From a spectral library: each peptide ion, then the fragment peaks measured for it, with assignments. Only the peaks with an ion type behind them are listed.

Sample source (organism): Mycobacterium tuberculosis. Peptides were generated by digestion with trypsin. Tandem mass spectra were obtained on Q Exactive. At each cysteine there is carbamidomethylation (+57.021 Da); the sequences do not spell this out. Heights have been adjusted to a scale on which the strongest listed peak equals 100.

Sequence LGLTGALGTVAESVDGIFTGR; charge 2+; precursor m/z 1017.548
143.118 [8] <a2>
159.078 [11] <internal-TG>
171.113 [20] <b2>
173.127 [8] <internal-TV-CO>
175.118 [26] <y1>
185.128 [10] <internal-AL>
187.143 [10] <internal-LT-CO>
201.086 [9] <internal-AE>
201.123 [9] <internal-TV>
215.139 [20] <internal-LT>
230.113 [14] <internal-TGA>
232.142 [11] <y2>
299.172 [10] <internal-GALG>
333.189 [12] <y3>
343.196 [10] <internal-LTGA>
480.255 [24] <y4>
495.290 [37] <b6-H2O>
513.302 [24] <b6>
650.353 [84] <y6>
765.387 [18] <y7>
867.439 [9] <y18-NH3^2+>
951.479 [26] <y9>
1080.521 [27] <y10>
1151.568 [65] <y11>
1250.614 [31] <y12>
1390.674 [11] <y14-H2O>
1408.722 [100] <y14>
1521.772 [35] <y15>
1649.823 [12] <y17>
Confidence in the match: 95%

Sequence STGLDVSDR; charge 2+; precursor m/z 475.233
161.092 [42] <a2>
171.077 [27] <b2-H2O>
175.121 [71] <y1>
189.088 [25] <b2>
228.099 [34] <b3-H2O>
377.179 [33] <y3>
591.270 [79] <y5>
761.385 [100] <y7>
Confidence in the match: 99%